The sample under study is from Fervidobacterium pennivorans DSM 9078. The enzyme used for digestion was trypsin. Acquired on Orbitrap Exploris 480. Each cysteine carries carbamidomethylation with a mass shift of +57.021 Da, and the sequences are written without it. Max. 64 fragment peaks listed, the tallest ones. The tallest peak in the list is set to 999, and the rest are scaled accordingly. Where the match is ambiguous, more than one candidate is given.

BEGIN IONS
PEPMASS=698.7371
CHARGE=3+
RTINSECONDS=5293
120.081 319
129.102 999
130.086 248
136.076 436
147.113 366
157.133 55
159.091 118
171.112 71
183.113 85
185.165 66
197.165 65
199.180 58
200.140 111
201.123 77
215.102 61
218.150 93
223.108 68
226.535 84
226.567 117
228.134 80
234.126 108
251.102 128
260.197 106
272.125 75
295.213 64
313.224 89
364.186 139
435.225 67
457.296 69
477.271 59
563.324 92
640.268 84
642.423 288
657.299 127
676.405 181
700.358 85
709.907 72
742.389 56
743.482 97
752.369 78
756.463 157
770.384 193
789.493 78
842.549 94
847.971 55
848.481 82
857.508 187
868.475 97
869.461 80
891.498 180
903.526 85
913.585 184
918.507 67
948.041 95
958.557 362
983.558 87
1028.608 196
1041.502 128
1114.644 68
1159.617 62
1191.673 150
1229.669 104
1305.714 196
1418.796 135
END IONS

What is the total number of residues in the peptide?
18 residues.

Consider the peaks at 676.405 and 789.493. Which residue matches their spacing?
The difference is 113.088, which corresponds to leucine or isoleucine (L/I), residue mass 113.084.

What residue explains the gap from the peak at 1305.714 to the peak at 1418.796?
The residue mass of leucine or isoleucine (L/I) is 113.084, which matches the gap of 113.082.

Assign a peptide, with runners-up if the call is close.
KAISYIINYDAVIRDVLK 99%

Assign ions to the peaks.
129.102 is y1-H2O | 130.086 is y1-NH3 | 136.076 is Y immonium | 147.113 is y1 | 171.112 is int AV | 183.113 is b2-NH3 | 200.140 is b2 | 201.123 is int IS | 215.102 is int DV | 223.108 is int SY-CO | 228.134 is int IN | 251.102 is int SY | 260.197 is y2 | 295.213 is b3-H2O | 313.224 is b3 | 364.186 is int ISY | 435.225 is int AISY | 457.296 is y8^2+ | 477.271 is int ISYI | 563.324 is b5 | 676.405 is b6 | 709.907 is y12^2+ | 743.482 is y6 | 789.493 is b7 | 842.549 is y7 | 847.971 is y14^2+ | 868.475 is b15^2+ | 891.498 is y15^2+ | 903.526 is b8 | 913.585 is y8 | 948.041 is y16^2+ | 983.558 is y17^2+ | 1028.608 is y9 | 1191.673 is y10 | 1305.714 is y11 | 1418.796 is y12

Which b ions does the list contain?
b2, b3, b5, b6, b7, b8 and b15.